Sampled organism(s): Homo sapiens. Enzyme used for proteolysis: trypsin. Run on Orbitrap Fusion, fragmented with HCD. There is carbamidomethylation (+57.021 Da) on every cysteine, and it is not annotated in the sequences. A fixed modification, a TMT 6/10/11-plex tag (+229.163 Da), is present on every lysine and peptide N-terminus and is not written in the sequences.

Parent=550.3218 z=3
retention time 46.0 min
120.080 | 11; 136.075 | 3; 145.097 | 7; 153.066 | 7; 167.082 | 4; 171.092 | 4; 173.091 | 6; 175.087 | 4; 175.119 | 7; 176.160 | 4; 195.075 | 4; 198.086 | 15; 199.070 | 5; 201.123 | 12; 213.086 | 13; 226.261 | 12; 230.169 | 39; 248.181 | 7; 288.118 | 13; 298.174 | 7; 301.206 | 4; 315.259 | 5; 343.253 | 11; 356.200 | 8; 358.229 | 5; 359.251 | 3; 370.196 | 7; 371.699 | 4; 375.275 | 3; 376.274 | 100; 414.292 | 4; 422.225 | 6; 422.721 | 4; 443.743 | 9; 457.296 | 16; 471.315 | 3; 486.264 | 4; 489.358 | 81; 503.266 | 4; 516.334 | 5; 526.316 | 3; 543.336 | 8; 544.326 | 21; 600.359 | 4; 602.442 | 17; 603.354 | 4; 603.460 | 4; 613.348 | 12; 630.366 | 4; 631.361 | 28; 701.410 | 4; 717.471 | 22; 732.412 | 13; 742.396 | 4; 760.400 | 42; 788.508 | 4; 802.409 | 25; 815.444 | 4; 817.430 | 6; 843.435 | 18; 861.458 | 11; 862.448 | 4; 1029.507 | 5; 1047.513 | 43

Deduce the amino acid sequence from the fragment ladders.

The precursor ion at m/z 550.3218 carries charge 3+, so its neutral mass is 1647.944 Da.

y ions: C-terminus first, starting mass water plus a proton (19.018):
y1 376.274: +357.256 = K(+229.16)
y2 489.358: +113.084 = L/I
y3 602.442: +113.084 = L/I
y4 717.471: +115.029 = D
y5 788.508: +71.037 = A
Delta (MH+ - last y): 860.44 = a gap, left open

The b ions, taken from the N-terminus, build up from a proton (1.007):
b1 343.253: +342.246 = L/I with the terminal +229.16
b2 457.296: +114.043 = N
b3 544.326: +87.030 = S
b4 631.361: +87.035 = S
b5 760.400: +129.039 = E
b? 1047.513: +287.113 = a gap (could be T + W, in either order)
Taking water and the last b ion from MH+ leaves 583.43 = a gap, left open

Joining the ladders at b 760.400 and y 788.508: 101.05 = T

It matches LNSSETADLLK, which is 1647.945 Da by calculation. Caveat: nothing in these steps tells L from I.

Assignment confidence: almost certain
Peaks accounted for: y1 at 376.274 | y2 at 489.358 | y3 at 602.442 | y4 at 717.471 | y5 at 788.508 | b1 at 343.253 | b2 at 457.296 | b3 at 544.326 | b4 at 631.361 | b5 at 760.400 | b8 at 1047.513 | y1-NH3 at 359.251 | b3-H2O at 526.316 | b4-H2O at 613.348 | b5-H2O at 742.396 | b6-H2O at 843.435 | b8-H2O at 1029.507 | a1 at 315.259 | a3 at 516.334 | a5 at 732.412 | int(TA-CO) at 145.097 | int(TA) at 173.091 | int(TAD) at 288.118 | intact tag at 230.169